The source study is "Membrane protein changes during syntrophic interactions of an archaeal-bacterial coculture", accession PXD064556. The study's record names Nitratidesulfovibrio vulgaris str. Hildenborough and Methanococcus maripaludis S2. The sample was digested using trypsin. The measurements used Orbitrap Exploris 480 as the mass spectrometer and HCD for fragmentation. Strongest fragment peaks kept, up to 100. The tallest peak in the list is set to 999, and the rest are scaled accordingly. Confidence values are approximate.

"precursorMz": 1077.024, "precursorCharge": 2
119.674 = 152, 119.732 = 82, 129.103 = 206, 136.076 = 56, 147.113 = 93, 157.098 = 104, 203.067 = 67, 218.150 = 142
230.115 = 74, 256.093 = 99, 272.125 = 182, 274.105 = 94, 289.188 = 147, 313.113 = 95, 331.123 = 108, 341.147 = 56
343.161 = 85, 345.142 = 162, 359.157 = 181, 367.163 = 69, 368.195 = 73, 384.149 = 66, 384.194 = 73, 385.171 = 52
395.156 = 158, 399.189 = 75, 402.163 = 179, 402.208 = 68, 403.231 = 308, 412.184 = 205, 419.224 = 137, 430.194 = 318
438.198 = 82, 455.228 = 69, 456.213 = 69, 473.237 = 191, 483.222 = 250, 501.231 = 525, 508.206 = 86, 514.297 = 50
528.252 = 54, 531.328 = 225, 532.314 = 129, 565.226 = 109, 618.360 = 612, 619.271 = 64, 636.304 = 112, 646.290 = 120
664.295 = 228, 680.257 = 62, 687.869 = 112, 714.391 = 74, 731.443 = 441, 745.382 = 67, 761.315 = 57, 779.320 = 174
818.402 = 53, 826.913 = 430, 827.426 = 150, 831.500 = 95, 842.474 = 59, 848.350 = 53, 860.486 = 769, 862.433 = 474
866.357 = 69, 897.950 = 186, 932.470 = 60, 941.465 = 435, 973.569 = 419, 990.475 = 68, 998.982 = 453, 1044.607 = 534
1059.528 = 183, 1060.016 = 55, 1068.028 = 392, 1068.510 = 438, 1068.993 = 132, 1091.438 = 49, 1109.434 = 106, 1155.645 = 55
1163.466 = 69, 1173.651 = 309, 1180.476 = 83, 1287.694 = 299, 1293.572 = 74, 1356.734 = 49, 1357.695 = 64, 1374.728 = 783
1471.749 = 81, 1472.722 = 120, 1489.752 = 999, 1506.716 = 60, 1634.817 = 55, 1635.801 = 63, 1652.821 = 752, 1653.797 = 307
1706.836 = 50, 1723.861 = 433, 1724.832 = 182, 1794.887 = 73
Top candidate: GVDSAAYDSNEAIELSKNAAK (99%)
Modifications: none; Formula: C90H145N25O36; Monoisotopic mass: 2152.0284 Da; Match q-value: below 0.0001; Protein: Hydroxyethylthiazole kinase (thiM, Q6LY53); Organism: Methanococcus maripaludis; Residues whose order the peaks leave open: G1-V2
Peak identities:
y14	1489.752
y13	1374.728
y8	860.486
y15	1652.821
y6	618.360
y10	1044.607
b6	501.231
y16++	862.433
y19++	998.982
y7	731.443
prec-NH3++	1068.510
y18++	941.465
y16	1723.861
y15++	826.913
y9	973.569
prec-H2O++	1068.028
b5	430.194
y11	1173.651
y4	403.231
y12	1287.694
b6-H2O	483.222
b7	664.295
y5	531.328
a2	129.103
b5-H2O	412.184
a6	473.237
y17++	897.950
b3	272.125
b4	359.157
SNEA internal	402.163
b8	779.320
DSAA internal	345.142
y3	289.188
y2	218.150
y14-NH3	1472.722
b7-H2O	646.290
y13++	687.869
a7	636.304
SNE internal	331.123
b11	1109.434
b2	157.098
DSA-H2O internal	256.093
SNE-H2O internal	313.113
DSA internal	274.105
y1	147.113
b12	1180.476
y14-H2O	1471.749
b13	1293.572
SAA internal	230.115
y17	1794.887
b9	866.357
y19-NH3++	990.475
DS internal	203.067
y14++	745.382
y13-NH3	1357.695
y15-NH3	1635.801
y8-H2O	842.474
b8-H2O	761.315
b4-H2O	341.147
imm. Y	136.076
y11-H2O	1155.645
y15-H2O	1634.817
y15-NH3++	818.402
b9-H2O	848.350
y16-NH3	1706.836
y5-NH3	514.297
b11-H2O	1091.438